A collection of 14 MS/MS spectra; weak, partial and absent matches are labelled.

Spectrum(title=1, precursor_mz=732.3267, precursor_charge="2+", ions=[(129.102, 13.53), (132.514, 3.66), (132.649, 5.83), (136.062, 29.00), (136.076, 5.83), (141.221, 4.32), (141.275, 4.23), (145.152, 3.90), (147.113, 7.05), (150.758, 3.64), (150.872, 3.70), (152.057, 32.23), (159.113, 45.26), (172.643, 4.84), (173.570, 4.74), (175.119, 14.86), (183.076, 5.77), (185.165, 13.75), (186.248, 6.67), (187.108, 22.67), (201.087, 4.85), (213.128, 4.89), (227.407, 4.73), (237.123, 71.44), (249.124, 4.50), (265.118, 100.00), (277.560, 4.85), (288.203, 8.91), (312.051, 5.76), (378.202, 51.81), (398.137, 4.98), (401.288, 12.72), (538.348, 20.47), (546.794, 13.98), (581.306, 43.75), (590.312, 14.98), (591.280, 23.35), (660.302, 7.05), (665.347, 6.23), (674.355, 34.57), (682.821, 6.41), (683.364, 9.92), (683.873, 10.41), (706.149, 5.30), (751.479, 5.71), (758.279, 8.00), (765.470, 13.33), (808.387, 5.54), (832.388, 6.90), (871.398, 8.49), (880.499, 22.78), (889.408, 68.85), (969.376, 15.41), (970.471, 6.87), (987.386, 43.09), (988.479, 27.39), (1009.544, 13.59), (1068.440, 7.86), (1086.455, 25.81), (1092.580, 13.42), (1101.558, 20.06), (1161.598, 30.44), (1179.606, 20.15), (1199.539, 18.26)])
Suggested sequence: TYLVGTAS(ph)PEMSK - 98%
Chemical formula: C60H99N14O24PS; Monoisotopic mass: 1462.6415 Da; Share of listed intensity explained: 48%; Cleavages seen: 6 of 12; Neutral mass: 1462.639 Da; Order not fixed by the main ion series: T1-Y2, G5-A7, P9-S12
Fragment assignments: 129.102 y1-H2O; 136.076 Y immonium; 147.113 y1; 237.123 a2; 265.118 b2; 378.202 b3; 591.280 y5; 660.302 y6-H3PO4; 758.279 y6; 832.388 y8-H3PO4; 889.408 y9-H3PO4; 969.376 y9-H2O; 987.386 y9; 988.479 y10-H3PO4; 1068.440 y10-H2O; 1086.455 y10; 1101.558 y11-H3PO4; 1199.539 y11

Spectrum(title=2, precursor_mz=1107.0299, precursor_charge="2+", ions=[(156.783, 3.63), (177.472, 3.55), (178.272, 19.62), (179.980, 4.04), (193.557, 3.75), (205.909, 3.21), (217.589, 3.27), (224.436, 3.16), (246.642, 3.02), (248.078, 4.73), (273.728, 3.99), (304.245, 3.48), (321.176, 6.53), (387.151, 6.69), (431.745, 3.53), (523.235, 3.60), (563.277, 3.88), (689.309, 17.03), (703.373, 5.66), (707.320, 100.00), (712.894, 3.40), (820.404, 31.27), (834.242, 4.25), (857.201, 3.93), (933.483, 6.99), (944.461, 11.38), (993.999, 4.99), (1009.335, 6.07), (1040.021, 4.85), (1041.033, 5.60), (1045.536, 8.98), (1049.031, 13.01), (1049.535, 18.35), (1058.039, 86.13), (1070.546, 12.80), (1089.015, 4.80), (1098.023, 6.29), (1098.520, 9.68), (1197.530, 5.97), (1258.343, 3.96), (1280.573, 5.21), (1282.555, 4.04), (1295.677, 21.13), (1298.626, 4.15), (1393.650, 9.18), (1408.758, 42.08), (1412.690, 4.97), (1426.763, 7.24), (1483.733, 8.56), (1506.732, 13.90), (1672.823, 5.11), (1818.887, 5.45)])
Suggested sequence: KVS(ph)FSTANEVHIIPSSDSSK - 80%; KVSFS(ph)TANEVHIIPSSDSSK - 15%
Neutral mass: 2212.045 Da
Fragment assignments (first sequence): 321.176 y3; 387.151 internal PSSD; 523.235 y5; 689.309 y7-H2O; 703.373 b7-H3PO4; 707.320 y7; 820.404 y8; 933.483 y9; 944.461 y18-H3PO4^2; 993.999 y19-H3PO4^2; 1045.536 b10-H3PO4; 1058.039 parent-H3PO4^2; 1070.546 y10; 1098.023 parent-H2O^2; 1098.520 parent-NH3^2; 1280.573 b11; 1295.677 b12-H3PO4; 1393.650 b12; 1408.758 b13-H3PO4; 1412.690 y13; 1483.733 y14; 1506.732 b13; 1818.887 y17

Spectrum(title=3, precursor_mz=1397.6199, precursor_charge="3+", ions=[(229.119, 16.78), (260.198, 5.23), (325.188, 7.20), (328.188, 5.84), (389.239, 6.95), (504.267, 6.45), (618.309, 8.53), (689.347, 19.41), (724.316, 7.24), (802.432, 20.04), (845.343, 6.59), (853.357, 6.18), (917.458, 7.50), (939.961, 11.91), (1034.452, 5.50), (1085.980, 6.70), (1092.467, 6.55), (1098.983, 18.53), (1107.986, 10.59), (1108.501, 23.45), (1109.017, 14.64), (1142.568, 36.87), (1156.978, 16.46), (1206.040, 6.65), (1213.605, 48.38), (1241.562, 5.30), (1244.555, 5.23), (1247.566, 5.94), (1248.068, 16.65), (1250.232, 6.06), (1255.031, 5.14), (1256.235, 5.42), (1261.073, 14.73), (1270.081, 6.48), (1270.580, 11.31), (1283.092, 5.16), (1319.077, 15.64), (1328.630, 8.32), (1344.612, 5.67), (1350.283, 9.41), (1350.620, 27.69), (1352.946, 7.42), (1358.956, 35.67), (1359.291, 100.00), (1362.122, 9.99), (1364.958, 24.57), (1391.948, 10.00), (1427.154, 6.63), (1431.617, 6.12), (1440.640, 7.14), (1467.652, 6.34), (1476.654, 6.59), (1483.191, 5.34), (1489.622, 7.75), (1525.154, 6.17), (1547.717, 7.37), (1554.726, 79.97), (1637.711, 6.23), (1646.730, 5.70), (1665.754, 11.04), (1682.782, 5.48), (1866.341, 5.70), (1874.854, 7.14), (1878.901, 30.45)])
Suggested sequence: VEVTS(ph)EDEKELESAAYDHAEPVQPEDAPQDIANDELK - 70%; VEVT(ph)SEDEKELESAAYDHAEPVQPEDAPQDIANDELK - 30%
Neutral mass: 4189.838 Da
Fragment assignments (first sequence): 229.119 b2; 260.198 y2; 325.188 internal PVQ; 328.188 b3; 389.239 y3; 504.267 y4; 618.309 y5; 689.347 y6; 802.432 y7; 917.458 y8; 939.961 y17^2; 1092.467 b19^2; 1107.986 b20-H3PO4^2; 1108.501 b20-H3PO4^2 iso1; 1109.017 b20-H3PO4^2 iso2; 1142.568 y10; 1156.978 b20^2; 1206.040 b22-H3PO4^2; 1213.605 y11; 1247.566 y22^2; 1248.068 y22^2 iso1; 1255.031 b22^2; 1270.081 b23-H3PO4^2; 1270.580 b23-H3PO4^2 iso1; 1283.092 y23^2; 1319.077 b23^2; 1328.630 y12; 1362.122 y25^2; 1364.958 parent-H3PO4^3; 1391.948 parent-NH3^3; 1440.640 y13-NH3; 1483.191 y27^2; 1489.622 b26^2; 1525.154 b27^2; 1547.717 y28^2; 1554.726 y14; 1637.711 b29^2; 1665.754 y15-NH3; 1682.782 y15; 1878.901 y17

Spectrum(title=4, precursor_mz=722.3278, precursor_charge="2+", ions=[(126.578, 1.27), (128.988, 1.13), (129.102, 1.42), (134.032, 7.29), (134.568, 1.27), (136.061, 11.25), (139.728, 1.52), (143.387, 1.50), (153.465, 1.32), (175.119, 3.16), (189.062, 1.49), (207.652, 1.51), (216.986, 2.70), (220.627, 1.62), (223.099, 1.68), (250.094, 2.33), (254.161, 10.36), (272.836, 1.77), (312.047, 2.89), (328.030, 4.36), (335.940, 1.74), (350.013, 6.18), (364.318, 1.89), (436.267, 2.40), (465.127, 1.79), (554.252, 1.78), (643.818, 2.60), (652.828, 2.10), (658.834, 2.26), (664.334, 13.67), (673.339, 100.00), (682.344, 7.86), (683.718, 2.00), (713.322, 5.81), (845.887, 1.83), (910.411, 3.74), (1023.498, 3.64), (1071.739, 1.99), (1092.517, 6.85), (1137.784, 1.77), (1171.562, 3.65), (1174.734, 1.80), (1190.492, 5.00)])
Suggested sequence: unidentified
Neutral mass: 1442.641 Da

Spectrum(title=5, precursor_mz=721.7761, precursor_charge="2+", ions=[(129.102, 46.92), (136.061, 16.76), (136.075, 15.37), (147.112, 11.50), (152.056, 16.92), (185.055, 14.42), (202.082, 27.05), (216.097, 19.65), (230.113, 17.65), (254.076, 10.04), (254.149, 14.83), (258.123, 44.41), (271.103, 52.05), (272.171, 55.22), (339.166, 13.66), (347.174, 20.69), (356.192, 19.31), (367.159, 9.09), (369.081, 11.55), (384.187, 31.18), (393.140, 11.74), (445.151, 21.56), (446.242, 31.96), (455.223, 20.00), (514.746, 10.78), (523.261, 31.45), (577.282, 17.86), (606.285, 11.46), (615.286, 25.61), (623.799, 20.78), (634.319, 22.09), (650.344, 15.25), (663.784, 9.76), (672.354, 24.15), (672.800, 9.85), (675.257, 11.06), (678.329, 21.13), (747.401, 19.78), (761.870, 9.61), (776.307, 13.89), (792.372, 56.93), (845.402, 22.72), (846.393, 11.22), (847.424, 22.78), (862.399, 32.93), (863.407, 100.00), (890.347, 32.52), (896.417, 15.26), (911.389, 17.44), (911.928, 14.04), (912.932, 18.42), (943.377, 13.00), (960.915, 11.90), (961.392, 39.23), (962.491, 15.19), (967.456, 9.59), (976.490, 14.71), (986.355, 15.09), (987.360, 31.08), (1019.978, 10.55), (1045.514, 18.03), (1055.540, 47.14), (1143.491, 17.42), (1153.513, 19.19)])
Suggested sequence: SNS(ph)LANTMVS(ph)MK - 98%
Chemical formula: C51H93N15O25P2S2; Monoisotopic mass: 1441.5384 Da; Share of listed intensity explained: 45%; Cleavages seen: 8 of 11; Neutral mass: 1441.538 Da; Order not fixed by the main ion series: S1-N2, M8-V9, S10-M11
Fragment assignments: 129.102 y1-H2O; 147.112 y1; 185.055 b2-NH3; 202.082 b2; 216.097 internal NT; 271.103 b3-H3PO4; 347.174 y3-H3PO4; 369.081 b3; 384.187 b4-H3PO4; 445.151 y3; 446.242 y4-H3PO4; 455.223 b5-H3PO4; 577.282 y5-H3PO4; 675.257 y5; 678.329 y6-H3PO4; 776.307 y6; 792.372 y7-H3PO4; 863.407 y8-H3PO4; 890.347 y7; 943.377 y8-H2O; 961.392 y8; 976.490 y9-H3PO4; 1143.491 y10-H3PO4

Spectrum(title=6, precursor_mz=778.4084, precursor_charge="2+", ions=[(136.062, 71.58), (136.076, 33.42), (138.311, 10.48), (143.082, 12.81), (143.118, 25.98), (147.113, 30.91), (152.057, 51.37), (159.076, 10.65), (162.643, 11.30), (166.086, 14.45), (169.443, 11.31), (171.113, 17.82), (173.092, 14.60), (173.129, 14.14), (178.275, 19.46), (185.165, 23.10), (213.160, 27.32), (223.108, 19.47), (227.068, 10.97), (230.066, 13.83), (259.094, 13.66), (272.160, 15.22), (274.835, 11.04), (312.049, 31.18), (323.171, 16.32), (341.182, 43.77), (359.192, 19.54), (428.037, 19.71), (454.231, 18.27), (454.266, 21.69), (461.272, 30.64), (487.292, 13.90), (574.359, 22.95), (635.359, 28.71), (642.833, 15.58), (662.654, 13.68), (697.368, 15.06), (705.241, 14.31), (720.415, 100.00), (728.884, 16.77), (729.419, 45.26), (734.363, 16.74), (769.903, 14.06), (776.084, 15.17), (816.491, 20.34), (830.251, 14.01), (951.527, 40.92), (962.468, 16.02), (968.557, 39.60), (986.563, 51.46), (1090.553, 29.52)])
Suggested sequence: GLTSITS(ph)NKISNLK - 85%; GLTSIT(ph)SNKISNLK - 15%
Chemical formula: C63H115N18O25P; Monoisotopic mass: 1554.8018 Da; Share of listed intensity explained: 29%; Cleavages seen: 7 of 13; Neutral mass: 1554.802 Da; Order not fixed by the main ion series: G1-L2, I5-S7, N8-K9, S11-L13
Fragment assignments (first sequence): 143.118 a2; 147.113 y1; 171.113 b2; 272.160 b3; 341.182 b4-H2O; 359.192 b4; 454.266 b5-H2O; 461.272 y4; 574.359 y5; 642.833 y11^2; 729.419 parent-H3PO4^2; 816.491 y7; 986.563 y9-H3PO4

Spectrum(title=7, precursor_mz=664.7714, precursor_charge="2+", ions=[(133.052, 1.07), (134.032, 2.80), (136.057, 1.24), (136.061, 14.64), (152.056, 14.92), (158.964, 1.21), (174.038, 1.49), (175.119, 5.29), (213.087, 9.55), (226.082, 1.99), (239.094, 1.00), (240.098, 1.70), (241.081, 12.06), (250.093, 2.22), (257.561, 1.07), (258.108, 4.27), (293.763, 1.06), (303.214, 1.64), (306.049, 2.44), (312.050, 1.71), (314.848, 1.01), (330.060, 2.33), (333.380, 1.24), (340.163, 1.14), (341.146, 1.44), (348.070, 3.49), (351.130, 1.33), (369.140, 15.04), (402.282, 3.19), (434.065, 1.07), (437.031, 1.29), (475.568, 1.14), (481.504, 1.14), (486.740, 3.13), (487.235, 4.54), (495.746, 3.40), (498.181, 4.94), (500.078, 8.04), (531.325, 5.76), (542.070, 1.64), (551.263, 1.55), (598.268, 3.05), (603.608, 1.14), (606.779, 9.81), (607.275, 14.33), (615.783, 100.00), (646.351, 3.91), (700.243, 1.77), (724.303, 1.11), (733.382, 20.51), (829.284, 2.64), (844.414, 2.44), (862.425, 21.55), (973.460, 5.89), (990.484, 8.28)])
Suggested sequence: (ac)-S(ph)EQESDEVKR - 99%
Chemical formula: C49H82N15O26P; Monoisotopic mass: 1327.5293 Da; Share of listed intensity explained: 67%; Cleavages seen: 8 of 9; Neutral mass: 1327.528 Da; Order not fixed by the main ion series: S1-E2
Fragment assignments: 175.119 y1; 240.098 internal EQ-H2O; 241.081 b2-H3PO4; 258.108 internal EQ; 303.214 y2; 369.140 b3-H3PO4; 402.282 y3; 486.740 y8-H2O^2; 487.235 y8-NH3^2; 495.746 y8^2; 498.181 b4-H3PO4; 531.325 y4; 551.263 y9-H2O^2; 615.783 parent-H3PO4^2; 646.351 y5; 700.243 b6-H3PO4; 733.382 y6; 829.284 b7-H3PO4; 844.414 y7-H2O; 862.425 y7; 973.460 y8-NH3; 990.484 y8

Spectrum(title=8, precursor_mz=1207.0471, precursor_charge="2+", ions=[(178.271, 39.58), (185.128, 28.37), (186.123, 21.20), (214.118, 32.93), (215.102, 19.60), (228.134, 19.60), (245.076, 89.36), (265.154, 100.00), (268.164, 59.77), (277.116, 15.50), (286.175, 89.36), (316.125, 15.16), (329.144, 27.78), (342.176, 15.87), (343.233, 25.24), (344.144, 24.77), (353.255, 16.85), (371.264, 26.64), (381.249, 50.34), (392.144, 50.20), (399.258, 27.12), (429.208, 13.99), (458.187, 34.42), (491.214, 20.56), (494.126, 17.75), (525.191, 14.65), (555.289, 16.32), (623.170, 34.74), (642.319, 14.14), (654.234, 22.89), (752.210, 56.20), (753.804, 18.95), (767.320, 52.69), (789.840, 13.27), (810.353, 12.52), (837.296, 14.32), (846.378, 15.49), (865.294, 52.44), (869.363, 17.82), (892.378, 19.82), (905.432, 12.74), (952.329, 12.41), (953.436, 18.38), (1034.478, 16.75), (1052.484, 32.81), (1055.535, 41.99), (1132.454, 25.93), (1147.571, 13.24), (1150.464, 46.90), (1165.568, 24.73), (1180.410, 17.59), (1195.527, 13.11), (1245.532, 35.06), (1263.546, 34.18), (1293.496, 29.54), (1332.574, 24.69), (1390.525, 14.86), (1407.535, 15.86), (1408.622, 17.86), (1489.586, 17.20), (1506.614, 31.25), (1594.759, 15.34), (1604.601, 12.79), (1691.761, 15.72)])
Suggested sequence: none found
Neutral mass: 2412.080 Da

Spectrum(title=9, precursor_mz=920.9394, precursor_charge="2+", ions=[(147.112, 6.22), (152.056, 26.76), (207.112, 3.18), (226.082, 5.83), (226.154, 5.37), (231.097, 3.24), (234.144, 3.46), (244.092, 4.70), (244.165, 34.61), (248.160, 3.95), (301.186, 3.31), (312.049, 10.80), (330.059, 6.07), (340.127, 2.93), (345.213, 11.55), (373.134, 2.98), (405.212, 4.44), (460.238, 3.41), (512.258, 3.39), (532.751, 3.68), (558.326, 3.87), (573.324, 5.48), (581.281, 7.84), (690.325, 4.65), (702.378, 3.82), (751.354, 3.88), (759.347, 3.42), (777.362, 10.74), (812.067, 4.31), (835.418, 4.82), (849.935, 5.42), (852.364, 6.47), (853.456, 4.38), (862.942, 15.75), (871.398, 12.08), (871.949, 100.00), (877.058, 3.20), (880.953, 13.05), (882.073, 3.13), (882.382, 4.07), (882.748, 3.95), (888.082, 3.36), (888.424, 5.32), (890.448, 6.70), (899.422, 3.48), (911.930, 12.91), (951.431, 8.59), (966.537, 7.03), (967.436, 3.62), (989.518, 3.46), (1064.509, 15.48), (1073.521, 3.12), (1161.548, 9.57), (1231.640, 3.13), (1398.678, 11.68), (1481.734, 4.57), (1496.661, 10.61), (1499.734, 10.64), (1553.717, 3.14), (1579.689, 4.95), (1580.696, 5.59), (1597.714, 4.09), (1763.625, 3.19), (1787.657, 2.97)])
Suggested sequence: T(ph)ANRSLEVISTEDTPK - 85%; TANRS(ph)LEVISTEDTPK - 10%
Chemical formula: C73H126N21O32P; Monoisotopic mass: 1839.8615 Da; Share of listed intensity explained: 59%; Cleavages seen: 9 of 15; Neutral mass: 1839.864 Da; Order not fixed by the main ion series: T1-S5, L6-E7, T11-E12
Fragment assignments (first sequence): 147.112 y1; 226.154 y2-H2O; 231.097 internal TE; 244.165 y2; 345.213 y3; 460.238 y4; 512.258 b5-H3PO4; 532.751 b9^2; 690.325 y6; 759.347 y7-H2O; 777.362 y7; 852.364 b7; 853.456 b8-H3PO4; 871.949 parent-H3PO4^2; 890.448 y8; 911.930 parent-H2O^2; 951.431 b8; 966.537 b9-H3PO4; 989.518 y9; 1064.509 b9; 1231.640 y11; 1398.678 b13-H3PO4; 1496.661 b13; 1499.734 b14-H3PO4; 1579.689 b14-H2O; 1580.696 b14-NH3; 1597.714 b14

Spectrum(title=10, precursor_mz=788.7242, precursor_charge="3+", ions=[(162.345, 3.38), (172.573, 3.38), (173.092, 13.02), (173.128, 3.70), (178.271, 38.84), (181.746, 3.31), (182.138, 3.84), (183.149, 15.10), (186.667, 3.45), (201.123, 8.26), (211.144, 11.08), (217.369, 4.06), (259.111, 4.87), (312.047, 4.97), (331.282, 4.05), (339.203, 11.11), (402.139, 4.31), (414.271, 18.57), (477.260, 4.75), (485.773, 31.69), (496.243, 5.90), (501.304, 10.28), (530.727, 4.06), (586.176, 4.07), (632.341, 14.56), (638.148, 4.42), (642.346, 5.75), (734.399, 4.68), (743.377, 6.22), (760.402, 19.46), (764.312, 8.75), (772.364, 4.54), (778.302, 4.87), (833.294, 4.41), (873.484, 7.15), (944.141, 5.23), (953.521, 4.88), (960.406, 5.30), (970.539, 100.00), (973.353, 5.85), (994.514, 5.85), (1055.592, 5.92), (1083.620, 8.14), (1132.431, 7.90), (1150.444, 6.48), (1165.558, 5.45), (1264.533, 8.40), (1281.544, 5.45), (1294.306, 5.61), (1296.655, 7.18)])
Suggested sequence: not identified
Neutral mass: 2363.151 Da

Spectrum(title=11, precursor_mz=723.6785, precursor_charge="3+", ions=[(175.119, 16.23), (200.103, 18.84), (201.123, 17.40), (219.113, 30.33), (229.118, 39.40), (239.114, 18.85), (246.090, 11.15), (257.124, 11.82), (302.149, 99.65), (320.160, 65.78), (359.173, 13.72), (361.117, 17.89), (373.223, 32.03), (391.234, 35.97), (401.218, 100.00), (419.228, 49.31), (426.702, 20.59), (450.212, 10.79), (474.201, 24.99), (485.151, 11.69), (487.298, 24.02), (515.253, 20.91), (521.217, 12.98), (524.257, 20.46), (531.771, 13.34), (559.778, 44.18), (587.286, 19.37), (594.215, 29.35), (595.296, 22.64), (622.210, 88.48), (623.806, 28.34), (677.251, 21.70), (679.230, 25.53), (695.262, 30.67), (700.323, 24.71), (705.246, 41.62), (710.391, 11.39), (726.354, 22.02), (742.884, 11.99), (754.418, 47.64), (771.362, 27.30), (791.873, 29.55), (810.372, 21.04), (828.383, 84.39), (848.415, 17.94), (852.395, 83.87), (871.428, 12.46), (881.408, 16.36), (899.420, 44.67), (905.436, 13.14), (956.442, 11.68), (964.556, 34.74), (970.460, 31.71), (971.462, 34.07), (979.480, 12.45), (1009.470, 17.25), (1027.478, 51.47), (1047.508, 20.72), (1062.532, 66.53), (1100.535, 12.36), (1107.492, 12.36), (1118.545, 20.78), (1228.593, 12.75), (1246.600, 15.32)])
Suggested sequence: IDMNLMFNQPLPTS(ph)PSKR - 90%; IDMNLMFNQPLPT(ph)SPSKR - 5%
Chemical formula: C91H150N25O30PS2; Monoisotopic mass: 2168.0159 Da; Share of listed intensity explained: 30%; Cleavages seen: 9 of 17; Neutral mass: 2168.014 Da; Order not fixed by the main ion series: I1-D2, F7-Q9, P10-L11, P12-S14, P15-K17
Fragment assignments (first sequence): 175.119 y1; 201.123 a2; 229.118 b2; 359.173 internal MNL; 361.117 internal DMN; 426.702 y7^2; 474.201 b4; 487.298 y4; 521.217 internal MFNQ; 531.771 y9^2; 587.286 b5; 726.354 y12^2; 742.884 y13-H3PO4^2; 754.418 y7-H3PO4; 791.873 y13^2; 848.415 y14^2; 852.395 y7; 905.436 y15^2; 964.556 y9-H3PO4; 979.480 y17-H3PO4^2; 1062.532 y9; 1107.492 b9

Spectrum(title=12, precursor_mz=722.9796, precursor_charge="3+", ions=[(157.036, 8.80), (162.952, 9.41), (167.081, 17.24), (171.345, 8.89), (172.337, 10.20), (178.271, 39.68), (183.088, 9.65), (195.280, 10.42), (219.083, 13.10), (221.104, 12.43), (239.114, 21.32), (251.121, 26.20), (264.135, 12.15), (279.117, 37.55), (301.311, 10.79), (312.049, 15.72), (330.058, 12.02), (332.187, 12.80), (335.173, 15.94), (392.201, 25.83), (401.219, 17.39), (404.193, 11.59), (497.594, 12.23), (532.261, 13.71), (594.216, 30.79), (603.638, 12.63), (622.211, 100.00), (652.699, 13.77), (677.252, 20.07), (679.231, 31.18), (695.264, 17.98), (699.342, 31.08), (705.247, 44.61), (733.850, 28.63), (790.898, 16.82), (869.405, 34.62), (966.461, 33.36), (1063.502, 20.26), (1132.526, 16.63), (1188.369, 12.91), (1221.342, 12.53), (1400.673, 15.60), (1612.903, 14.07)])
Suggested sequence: unassigned
Neutral mass: 2165.917 Da

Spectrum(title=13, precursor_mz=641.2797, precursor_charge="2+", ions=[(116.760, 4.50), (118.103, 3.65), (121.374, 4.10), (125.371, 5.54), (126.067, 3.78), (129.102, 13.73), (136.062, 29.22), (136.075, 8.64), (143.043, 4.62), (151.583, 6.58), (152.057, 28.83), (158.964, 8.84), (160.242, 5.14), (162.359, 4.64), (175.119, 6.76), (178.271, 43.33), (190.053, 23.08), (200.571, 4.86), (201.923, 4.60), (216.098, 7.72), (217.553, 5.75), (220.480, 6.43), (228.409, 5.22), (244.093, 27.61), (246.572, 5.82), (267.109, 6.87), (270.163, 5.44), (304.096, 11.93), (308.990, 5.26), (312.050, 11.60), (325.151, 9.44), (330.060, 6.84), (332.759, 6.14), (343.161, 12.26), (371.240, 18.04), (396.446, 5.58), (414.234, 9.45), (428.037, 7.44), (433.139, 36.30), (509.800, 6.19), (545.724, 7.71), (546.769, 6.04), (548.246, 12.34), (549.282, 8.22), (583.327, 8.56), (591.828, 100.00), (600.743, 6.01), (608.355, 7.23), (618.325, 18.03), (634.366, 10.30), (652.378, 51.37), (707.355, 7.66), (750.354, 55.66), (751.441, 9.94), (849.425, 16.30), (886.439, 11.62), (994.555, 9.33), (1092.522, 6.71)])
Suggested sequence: (ac)-M(ox)NEVPTT(ph)PVR - 85%; (ac)-M(ox)NEVPT(ph)TPVR - 15%
Chemical formula: C50H85N14O21PS; Monoisotopic mass: 1280.5472 Da; Share of listed intensity explained: 32%; Cleavages seen: 6 of 9; Neutral mass: 1280.545 Da; Order not fixed by the main ion series: P5-T7, P8-V9
Fragment assignments (first sequence): 175.119 y1; 190.053 b1; 304.096 b2; 325.151 internal NEV-H2O; 343.161 internal NEV; 371.240 y3; 433.139 b3; 652.378 y6-H3PO4; 750.354 y6; 751.441 y7-H3PO4; 849.425 y7

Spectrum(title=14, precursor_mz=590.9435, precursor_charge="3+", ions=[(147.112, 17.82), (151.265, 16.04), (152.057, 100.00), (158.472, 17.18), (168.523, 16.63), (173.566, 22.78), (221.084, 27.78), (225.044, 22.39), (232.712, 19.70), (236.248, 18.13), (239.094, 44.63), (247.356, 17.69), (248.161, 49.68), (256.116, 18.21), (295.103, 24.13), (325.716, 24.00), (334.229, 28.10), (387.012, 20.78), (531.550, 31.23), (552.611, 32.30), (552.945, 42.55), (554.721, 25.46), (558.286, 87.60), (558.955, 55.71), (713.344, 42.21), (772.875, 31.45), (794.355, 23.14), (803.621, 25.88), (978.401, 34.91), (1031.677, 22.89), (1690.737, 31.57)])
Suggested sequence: unassigned
Neutral mass: 1769.809 Da

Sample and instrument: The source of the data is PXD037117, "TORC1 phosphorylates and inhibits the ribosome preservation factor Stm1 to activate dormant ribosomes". Species listed for the study: Saccharomyces cerevisiae and Homo sapiens. Acquired on Orbitrap Fusion Lumos.